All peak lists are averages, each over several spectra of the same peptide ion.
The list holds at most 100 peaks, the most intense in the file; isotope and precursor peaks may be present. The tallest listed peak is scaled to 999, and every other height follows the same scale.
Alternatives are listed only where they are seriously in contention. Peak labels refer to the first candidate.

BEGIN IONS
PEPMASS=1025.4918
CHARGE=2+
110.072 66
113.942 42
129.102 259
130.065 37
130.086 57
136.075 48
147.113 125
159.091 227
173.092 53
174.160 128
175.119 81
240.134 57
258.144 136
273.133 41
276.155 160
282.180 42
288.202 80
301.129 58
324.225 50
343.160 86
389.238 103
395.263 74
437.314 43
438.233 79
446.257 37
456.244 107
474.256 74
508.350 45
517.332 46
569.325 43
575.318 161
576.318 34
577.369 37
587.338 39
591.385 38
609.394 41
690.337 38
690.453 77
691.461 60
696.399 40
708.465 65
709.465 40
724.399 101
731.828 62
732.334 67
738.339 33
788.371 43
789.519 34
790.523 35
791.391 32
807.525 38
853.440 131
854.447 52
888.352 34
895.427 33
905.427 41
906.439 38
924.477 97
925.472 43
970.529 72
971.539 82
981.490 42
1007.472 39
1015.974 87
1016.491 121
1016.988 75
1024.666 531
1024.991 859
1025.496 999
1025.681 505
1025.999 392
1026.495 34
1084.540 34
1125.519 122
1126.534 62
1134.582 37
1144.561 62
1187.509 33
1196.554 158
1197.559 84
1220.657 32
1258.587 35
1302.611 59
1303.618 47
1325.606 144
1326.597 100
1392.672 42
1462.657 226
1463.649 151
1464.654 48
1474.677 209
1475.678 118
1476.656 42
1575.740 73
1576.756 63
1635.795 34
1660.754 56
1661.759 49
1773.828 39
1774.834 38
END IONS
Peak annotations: 110.07 imm. H | 129.10 y1-H2O | 130.09 y1-NH3 | 136.08 imm. Y | 147.11 y1 | 159.09 imm. W | 173.09 b2 | 258.14 y2-H2O | 276.16 y2 | 343.16 b4-H2O | 389.24 y3 | 446.26 a5 | 456.24 b5-H2O | 474.26 b5 | 569.33 b6-H2O | 575.32 y4 | 576.32 y4 M+1 | 587.34 b6 | 690.34 y5 | 696.40 a7 | 724.40 b7 | 738.34 b14^2+ | 853.44 b8 | 854.45 b8 M+1 | 924.48 b9 | 925.47 b9 M+1 | 981.49 b10 | 1016.49 prec-H2O^2+ | 1016.99 prec-H2O^2+ M+1 | 1025.50 prec^2+ | 1026.00 prec^2+ M+1 | 1026.50 prec^2+ M+2 | 1144.56 b11 | 1773.83 y15-NH3 | 1774.83 y15-NH3 M+1
Likeliest peptide: TASTLLHEAGYP[Dioxidation]SDWIEK
Confidence in the match: very strong, 99%
Calculated monoisotopic mass: 2048.9691 Da
Matched intensity: 41%

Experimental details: The sample comes from Escherichia coli. Tandem mass spectra were obtained by HCD.